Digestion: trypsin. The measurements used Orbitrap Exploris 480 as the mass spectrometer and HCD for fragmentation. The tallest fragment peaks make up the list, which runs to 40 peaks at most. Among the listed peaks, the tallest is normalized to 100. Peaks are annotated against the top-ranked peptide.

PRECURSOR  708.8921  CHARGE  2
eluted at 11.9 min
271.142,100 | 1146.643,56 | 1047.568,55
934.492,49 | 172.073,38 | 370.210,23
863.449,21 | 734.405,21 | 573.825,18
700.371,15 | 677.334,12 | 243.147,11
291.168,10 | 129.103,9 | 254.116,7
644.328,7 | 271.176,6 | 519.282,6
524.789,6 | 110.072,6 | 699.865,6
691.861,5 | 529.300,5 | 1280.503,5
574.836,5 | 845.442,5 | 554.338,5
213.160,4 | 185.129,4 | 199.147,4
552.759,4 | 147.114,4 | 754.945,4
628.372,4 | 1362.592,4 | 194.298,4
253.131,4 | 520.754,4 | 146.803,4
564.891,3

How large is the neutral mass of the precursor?
Result 1415.770 Da; calc: (m/z − 1.00728) × 2.

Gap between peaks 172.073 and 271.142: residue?
Measured gap 99.069 versus residue mass 99.068: a match to valine (V).

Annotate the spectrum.
| m/z | ion |
|---|---|
| 147.11 | y(1) +K |
| 291.17 | y(3) +SG |
| 519.28 | y(5) +VE |
| 734.41 | y(7) +SK |
| 863.45 | y(8) +E |
| 934.49 | y(9) +A |
| 1047.57 | y(10) +L |
| 1146.64 | y(11) +V |
| 573.83 | y(11)++ |
| 172.07 | b(2) +NG |
| 271.14 | b(3) +V |
| 370.21 | b(4) +V |
| 554.34 | b(6) +LA |
| 129.10 | y(1)-H2O |
| 845.44 | y(8)-H2O |
| 253.13 | b(3)-H2O |
| 254.12 | b(3)-NH3 |
| 243.15 | a(3) |
| 700.37 | prec-NH3++ |
| 185.13 | internal-LA |
| 199.15 | internal-VV |
| 213.16 | internal-VL |

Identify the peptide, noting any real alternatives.
NGVVLAESKVESGK
Chance of being right: 99%

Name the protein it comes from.
Penicillin binding protein transpeptidase domain (DEACI_0086, A0A8S0WKL6), residues 50 to 63.

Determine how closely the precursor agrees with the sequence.
The m/z calculates to 708.8883, so the error is +5.4 ppm.

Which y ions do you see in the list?
y1, y3, y5, y7, y8, y9, y10 and y11.

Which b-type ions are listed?
b2, b3, b4 and b6.